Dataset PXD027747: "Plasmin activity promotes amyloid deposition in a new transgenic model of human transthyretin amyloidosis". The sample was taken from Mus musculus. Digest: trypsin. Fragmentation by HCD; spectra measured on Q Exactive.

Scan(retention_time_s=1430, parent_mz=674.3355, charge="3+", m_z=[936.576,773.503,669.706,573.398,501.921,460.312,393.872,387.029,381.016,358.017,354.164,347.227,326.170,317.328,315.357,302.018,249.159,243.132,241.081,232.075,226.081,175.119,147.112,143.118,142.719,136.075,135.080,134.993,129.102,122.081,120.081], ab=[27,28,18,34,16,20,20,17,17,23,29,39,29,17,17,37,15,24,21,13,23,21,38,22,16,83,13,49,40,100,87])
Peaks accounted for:
y1 147.112
y3 347.227
y4 460.312
y5 573.398
y7 773.503
y8 936.576
b2 241.081
b3 354.164
y1-18 129.102
a3 326.170
imm. Y 136.075
Suggested sequence: (pyro)-QEIECQNQEYSLLLSIK
How sure: 0.99
Chemical formula: C88H141N21O31S
Calculated monoisotopic mass: 2019.9823 Da
Matched intensity: 41%
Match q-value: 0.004
Protein match: Keratin, type I cytoskeletal 9 (KRT9, P35527)
Position in protein: 428-444
Species: Homo sapiens